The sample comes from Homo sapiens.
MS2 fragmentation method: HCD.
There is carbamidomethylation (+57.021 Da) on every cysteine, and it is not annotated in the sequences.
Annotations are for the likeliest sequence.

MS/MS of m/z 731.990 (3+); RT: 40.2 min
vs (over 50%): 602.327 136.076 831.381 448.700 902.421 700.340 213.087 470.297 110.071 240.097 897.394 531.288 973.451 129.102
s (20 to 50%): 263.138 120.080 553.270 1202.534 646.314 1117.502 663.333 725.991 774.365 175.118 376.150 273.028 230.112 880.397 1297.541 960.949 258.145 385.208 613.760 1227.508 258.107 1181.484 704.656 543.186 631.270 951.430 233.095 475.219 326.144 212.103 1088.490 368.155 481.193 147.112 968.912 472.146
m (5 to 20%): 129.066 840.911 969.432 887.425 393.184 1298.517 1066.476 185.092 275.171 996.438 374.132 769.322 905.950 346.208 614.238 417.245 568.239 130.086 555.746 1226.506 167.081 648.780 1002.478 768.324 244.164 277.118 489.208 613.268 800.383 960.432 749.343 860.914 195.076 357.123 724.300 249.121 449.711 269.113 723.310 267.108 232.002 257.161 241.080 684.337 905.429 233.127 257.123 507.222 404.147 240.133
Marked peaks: 110.071: Imm-H, 129.102: y1-H2O, 130.086: y1-NH3, 136.076: Imm-Y, 147.112: y1, 230.112: a2, 240.097: b2-H2O, 241.080: b2-NH3, 257.123: internal ANA, 257.161: y2-H2O, 258.107: b2, 258.145: y2-NH3, 275.171: y2, 346.208: y3, 393.184: a3, 404.147: b3-NH3, 417.245: y4, 448.700: b7-H2O²⁺, 531.288: y5, 555.746: b9-H2O²⁺, 602.327: y6, 613.268: b10-H2O²⁺, 613.760: b10-NH3²⁺, 631.270: b5-H2O, 648.780: b11-H2O²⁺, 723.310: b12²⁺, 725.991: precursor-H2O³⁺, 768.324: b6-H2O, 769.322: b6-NH3, 880.397: y8, 951.430: y9, 968.912: y17²⁺, 996.438: b8-NH3, 1066.476: y10, 1181.484: y11, 1226.506: b10-NH3, 1297.541: b11-NH3
Peptide: QEYVEHQVDDAMM[+15.9949]ANAAQK
Assignment confidence: 75%
Other contenders: QEYVEHQVDDAM[+15.9949]MANAAQK [25%]
The doubt is over which residue is modified.
Protein match: Asparagine synthetase [glutamine-hydrolyzing] (ASNS, P08243) | Species: Homo sapiens | Precursor neutral mass: 2192.948 Da